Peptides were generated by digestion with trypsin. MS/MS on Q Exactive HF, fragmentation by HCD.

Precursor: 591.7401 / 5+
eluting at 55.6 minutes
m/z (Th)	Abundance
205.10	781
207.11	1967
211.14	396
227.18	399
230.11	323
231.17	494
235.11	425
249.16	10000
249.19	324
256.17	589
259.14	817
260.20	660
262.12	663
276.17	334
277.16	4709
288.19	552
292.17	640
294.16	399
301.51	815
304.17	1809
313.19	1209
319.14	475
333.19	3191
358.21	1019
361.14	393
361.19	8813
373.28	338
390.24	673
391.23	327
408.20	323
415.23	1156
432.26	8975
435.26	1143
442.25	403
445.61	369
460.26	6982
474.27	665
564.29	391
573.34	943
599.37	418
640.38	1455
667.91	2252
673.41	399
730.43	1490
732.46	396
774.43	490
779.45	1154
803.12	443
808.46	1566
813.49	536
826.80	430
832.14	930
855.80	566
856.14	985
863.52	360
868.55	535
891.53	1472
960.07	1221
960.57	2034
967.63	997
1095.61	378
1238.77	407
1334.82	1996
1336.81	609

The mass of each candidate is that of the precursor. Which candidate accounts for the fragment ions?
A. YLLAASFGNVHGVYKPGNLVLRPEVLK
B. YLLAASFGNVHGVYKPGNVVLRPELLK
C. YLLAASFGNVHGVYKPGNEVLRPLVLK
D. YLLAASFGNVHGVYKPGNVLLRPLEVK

Answer: B
Matched b and y ion counts: 16 for A, 20 for B, 16 for C and 16 for D.

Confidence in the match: 0.99
Peak labels: 230.11 internal AAS, 249.16 a2, 256.17 internal LAA, 259.14 b2-H2O, 260.20 y2, 277.16 b2, 294.16 internal VHG, 313.19 internal NVV, 319.14 internal FGN, 373.28 y3, 390.24 b3, 391.23 internal VYK, 408.20 internal GNVH, 445.61 y12+++, 599.37 y5, 640.38 y17+++, 667.91 y12++, 673.41 y18+++, 730.43 y20+++, 779.45 y21+++, 808.46 y22+++, 813.49 y14++, 832.14 y23+++, 855.80 y24+++, 856.14 y24+++ isotope, 868.55 y7, 891.53 y16++, 960.07 y17++, 960.57 y17++ isotope, 967.63 y8, 1334.82 y12